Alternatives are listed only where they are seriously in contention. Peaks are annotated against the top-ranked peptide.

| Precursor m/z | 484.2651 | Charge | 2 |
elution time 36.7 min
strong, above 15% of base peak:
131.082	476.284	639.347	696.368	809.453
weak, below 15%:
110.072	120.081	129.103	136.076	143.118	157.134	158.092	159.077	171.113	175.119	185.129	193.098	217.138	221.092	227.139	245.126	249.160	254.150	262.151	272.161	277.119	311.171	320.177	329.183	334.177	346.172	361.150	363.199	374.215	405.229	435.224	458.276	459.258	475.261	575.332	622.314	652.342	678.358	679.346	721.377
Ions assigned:
131.08 → a2+
136.08 → imm Y
143.12 → int IG-CO
157.13 → int AI-CO
158.09 → y1-NH3+
159.08 → b2+
171.11 → int IG
175.12 → y1+
185.13 → int AI
193.10 → int GY-CO
221.09 → int GY
245.13 → y2-NH3+
254.15 → b3-H2O+
262.15 → y2+
272.16 → b3+
311.17 → b4-H2O+
320.18 → y5++
329.18 → b4+
334.18 → int IGY
346.17 → y3-NH3+
363.20 → y3+
405.23 → y7++
435.22 → int GYLT
458.28 → y4-H2O+
459.26 → y4-NH3+
475.26 → prec-H2O++
476.28 → y4+
639.35 → y5+
678.36 → y6-H2O+
679.35 → y6-NH3+
696.37 → y6+
809.45 → y7+
Peptide: SAIGYLTSR
Confidence: firm
Competing matches: none found
Mods: none
Chemical formula: C42H70N12O14
Calculated monoisotopic mass: 966.5134 Da
Precursor mass error: +2.3 ppm
Bond coverage: 7 of 8
From protein: 2-hydroxyacyl-CoA lyase 1 (HACL1, Q9UJ83)
Residues: 68-76
Organism: Homo sapiens

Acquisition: Origin (species): Homo sapiens. Fragmentation = HCD.